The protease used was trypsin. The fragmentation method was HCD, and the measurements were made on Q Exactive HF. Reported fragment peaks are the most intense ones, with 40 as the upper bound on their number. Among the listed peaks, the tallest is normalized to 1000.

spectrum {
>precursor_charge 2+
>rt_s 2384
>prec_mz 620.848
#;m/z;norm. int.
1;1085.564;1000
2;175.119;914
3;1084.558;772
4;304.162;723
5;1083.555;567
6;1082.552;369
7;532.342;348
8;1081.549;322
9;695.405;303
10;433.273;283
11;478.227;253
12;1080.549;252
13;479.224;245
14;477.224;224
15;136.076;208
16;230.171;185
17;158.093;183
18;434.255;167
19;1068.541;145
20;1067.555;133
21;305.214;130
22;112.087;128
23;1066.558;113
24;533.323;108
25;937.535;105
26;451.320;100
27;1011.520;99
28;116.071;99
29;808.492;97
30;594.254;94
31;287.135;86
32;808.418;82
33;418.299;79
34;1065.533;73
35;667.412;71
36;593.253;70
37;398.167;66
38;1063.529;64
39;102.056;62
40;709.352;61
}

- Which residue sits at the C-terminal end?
  Arginine, written R.

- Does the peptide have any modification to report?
  Yes. Modification list: a TMTpro tag on the N-terminus.

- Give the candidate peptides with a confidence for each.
  (tmtpro)-QVYIEER
Est. probability: 0.99

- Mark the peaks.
  imm(E): 102.06
imm(R-NH3): 112.09
imm(Y): 136.08
y_1-NH3: 158.09
y_1: 175.12
y_2-NH3: 287.14
y_2: 304.16
intact tag: 305.21
b_1: 433.27
b_2: 532.34
a_3: 667.41
b_3: 695.41
y_5: 709.35
y_6: 808.42
b_4: 808.49
b_5: 937.54